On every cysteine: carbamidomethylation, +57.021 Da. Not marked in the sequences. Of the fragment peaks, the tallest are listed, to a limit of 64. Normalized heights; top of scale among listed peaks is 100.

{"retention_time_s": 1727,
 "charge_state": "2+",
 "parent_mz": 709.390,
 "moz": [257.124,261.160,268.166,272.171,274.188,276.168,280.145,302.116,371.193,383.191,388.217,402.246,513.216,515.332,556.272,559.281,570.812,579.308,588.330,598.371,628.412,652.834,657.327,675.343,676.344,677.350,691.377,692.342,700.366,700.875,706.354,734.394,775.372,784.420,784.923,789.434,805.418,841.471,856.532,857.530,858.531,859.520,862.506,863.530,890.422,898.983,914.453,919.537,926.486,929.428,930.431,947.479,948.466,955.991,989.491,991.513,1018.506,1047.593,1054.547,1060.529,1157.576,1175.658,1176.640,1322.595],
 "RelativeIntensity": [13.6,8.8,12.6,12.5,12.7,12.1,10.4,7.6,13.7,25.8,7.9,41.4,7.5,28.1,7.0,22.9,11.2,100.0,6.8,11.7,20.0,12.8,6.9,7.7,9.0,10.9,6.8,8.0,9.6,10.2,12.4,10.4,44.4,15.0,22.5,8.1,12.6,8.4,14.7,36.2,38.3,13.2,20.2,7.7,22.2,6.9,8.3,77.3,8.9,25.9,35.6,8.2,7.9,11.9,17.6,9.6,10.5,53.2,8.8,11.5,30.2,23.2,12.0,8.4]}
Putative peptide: LEQQGSFLLGAVR
Certainty: high, 99%
Lower-ranked matches: none found
Mods: none
Explained intensity: 28%
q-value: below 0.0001
Protein: Uncharacterized protein (MXAN_2721, Q1D8T5)
Location: 62-74
Organism: Myxococcus xanthus
Precursor neutral mass: 1416.765 Da
Order not shown by the fragments: L1-E2, S6-F7, G10-A11, V12-R13
Assigned peaks: 274.188 y2, 371.193 b3, 402.246 y4, 515.332 y5, 556.272 b5, 588.330 y11^2+, 628.412 y6, 700.875 prec-NH3^2+, 862.506 y8, 919.537 y9, 1047.593 y10, 1175.658 y11

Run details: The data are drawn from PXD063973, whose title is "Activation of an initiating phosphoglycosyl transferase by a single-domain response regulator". The origin of the sample is Myxococcus xanthus DK 1622. Peptides were produced with trypsin as the protease. Instrument = Orbitrap Exploris 480; fragmentation = HCD.